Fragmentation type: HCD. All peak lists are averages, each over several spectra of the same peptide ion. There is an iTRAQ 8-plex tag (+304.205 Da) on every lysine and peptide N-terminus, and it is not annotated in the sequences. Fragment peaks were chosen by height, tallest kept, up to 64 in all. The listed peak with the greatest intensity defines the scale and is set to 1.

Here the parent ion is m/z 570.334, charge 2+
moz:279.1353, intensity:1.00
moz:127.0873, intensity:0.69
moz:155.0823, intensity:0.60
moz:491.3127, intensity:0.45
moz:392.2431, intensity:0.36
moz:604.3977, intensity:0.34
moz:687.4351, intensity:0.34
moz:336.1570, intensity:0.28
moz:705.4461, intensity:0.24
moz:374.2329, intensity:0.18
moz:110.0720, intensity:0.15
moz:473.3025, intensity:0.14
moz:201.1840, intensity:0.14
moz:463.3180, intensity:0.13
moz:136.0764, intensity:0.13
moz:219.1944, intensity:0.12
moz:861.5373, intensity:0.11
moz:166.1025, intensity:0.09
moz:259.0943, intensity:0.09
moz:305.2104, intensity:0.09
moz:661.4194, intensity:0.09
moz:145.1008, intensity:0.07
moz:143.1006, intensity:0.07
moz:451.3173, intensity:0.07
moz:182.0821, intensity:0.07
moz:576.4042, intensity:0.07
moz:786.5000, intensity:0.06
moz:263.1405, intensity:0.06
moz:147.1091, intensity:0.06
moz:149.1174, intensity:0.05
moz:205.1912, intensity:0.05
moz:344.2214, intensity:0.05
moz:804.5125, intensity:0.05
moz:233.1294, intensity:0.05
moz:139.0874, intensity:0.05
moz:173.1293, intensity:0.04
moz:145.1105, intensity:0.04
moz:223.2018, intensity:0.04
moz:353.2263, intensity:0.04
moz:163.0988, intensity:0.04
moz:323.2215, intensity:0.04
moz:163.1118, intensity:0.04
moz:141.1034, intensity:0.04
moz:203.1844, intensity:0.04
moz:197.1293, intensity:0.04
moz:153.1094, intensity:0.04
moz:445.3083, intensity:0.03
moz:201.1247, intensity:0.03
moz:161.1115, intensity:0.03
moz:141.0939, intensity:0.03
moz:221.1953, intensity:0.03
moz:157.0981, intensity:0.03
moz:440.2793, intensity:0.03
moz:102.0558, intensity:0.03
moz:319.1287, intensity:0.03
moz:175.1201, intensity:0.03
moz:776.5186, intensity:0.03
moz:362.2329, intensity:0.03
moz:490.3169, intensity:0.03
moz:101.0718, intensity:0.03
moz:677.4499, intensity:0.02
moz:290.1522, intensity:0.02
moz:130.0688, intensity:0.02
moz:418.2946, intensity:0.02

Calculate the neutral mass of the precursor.
Result 1138.653 Da; calc: (m/z − 1.00728) × 2.

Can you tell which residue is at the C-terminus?
Y, tyrosine.

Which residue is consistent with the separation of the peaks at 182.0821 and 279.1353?
The residue matching the gap of 97.0532 is proline (P), residue mass 97.0528.

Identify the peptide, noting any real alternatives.
SVITVGPY
Confidence: confident
Also possible: -

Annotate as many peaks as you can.
  182.0821 y1
  279.1353 y2
  336.1570 y3
  392.2431 b1
  491.3127 b2
  604.3977 b3
  705.4461 b4
  804.5125 b5
  861.5373 b6
  473.3025 b2-H2O
  687.4351 b4-H2O
  786.5000 b5-H2O
  463.3180 a2
  576.4042 a3
  677.4499 a4
  776.5186 a5
  127.0873 int GP-CO
  155.0823 int GP
  157.0981 int VG
  173.1293 int TV-CO
  201.1247 int TV
  136.0764 Y immonium
  305.2104 tag ion

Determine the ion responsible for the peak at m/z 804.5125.
Ion b5 is the peak at m/z 804.5125: the first 5 residues (SVITV), charge 1+.

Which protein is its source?
DNA-directed RNA polymerase subunit beta' (rpoC, P0A8T7), residues 353 to 360.